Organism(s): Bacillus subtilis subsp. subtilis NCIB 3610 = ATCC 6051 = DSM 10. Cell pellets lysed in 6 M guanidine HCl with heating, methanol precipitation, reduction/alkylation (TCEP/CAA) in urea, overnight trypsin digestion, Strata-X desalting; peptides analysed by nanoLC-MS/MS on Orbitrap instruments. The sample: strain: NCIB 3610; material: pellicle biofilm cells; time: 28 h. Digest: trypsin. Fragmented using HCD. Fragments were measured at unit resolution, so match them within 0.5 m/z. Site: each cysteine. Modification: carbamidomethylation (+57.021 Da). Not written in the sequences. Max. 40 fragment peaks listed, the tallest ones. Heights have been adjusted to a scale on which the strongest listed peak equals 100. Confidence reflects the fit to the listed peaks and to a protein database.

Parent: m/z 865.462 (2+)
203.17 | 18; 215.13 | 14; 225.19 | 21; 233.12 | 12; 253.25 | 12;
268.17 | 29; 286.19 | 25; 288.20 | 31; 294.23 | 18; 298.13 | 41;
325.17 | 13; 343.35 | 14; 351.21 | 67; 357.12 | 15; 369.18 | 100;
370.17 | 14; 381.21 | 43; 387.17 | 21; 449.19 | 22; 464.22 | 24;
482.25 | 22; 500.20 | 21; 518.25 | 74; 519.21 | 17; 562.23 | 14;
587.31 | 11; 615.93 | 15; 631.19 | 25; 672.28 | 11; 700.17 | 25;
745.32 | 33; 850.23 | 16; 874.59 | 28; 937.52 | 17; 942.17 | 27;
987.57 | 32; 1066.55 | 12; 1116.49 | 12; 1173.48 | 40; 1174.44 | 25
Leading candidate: AITTLGGELENIHSFK
Est. probability: 0.99
Modifications: none; Chemical formula: C77H124N20O25; Monoisotopic mass: 1728.9046 Da; Explained intensity: 60%; Bond coverage: 12 of 15; Protein match: Ribosomal RNA small subunit methyltransferase G (rsmG, P25813)
Fragment assignments:
  369.18 b4-18
  518.25 y4
  381.21 y3
  1173.48 y10
  745.32 y6
  987.57 y8
  268.17 b3-18
  874.59 y7
  286.19 b3
  631.19 y5
  1174.44 y10 isotope
  482.25 b5-18
  387.17 b4
  500.20 b5
  294.23 y2
  519.21 y4 isotope
  615.93 y11^2+
  370.17 b4-18 isotope
  1116.49 y9
  587.31 y10^2+
  672.28 y12^2+